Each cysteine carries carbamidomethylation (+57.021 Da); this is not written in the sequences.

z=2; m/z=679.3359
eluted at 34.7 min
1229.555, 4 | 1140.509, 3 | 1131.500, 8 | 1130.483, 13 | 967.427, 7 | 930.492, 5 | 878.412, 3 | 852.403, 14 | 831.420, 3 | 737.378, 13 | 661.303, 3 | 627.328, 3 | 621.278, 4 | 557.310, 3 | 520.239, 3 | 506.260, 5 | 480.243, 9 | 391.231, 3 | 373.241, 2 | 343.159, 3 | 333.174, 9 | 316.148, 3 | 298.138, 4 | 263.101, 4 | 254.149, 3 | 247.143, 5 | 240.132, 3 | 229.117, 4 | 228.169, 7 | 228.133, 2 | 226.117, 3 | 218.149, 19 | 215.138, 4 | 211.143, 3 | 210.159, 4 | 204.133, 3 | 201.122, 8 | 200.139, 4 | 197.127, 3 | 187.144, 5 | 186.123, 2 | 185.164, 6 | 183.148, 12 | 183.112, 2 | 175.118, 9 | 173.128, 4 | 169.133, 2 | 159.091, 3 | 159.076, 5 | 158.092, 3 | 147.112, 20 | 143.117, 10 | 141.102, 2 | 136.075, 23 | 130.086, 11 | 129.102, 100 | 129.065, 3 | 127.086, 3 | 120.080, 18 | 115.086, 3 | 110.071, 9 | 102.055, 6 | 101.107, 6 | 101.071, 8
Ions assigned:
y1 +K	147.112
y2 +A	218.149
y3 +D	333.174
y4 +F	480.243
y7 +GSL	737.378
y8 +N(+0.98)	852.403
y9 +D	967.427
y10 +Y	1130.483
y11 +V	1229.555
b2 +KV	228.169
b3 +Y	391.231
b4 +D	506.260
b5 +N(+0.98)	621.278
b8 +GSL	878.412
b10 +FD	1140.509
y1-18	129.102
y1-17	130.086
y2-18	200.139
y2-17	201.122
y3-17	316.148
b2-18	210.159
b2-17	211.143
a1	101.107
internal FD	263.101
imm. F	120.080
imm. Y	136.075
Leading candidate: KVYDN(+0.98)GSLFDAK (almost certain)
Formula: C61H92N14O21
Theoretical neutral mass: 1356.6561 Da
Precursor mass error: +0.8 ppm
Matched intensity: 66%
Bonds covered: 9 of 11
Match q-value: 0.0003
Source protein: Large ribosomal subunit protein uL10-like insertion domain-containing protein (PTTT1_LOCUS16988, A0A8J9X1H6)
Residues the ladder does not order: G6-L8

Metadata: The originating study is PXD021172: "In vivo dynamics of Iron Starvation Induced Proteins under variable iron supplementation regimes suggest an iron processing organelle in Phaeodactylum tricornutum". Species of origin: Phaeodactylum tricornutum. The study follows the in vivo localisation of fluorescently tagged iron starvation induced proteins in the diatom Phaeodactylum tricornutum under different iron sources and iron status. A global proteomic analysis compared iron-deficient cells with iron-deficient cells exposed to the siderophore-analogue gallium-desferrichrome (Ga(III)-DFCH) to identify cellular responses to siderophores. Sample details: material: cells. Proteolytic enzyme: trypsin. The instrument was Q Exactive Plus.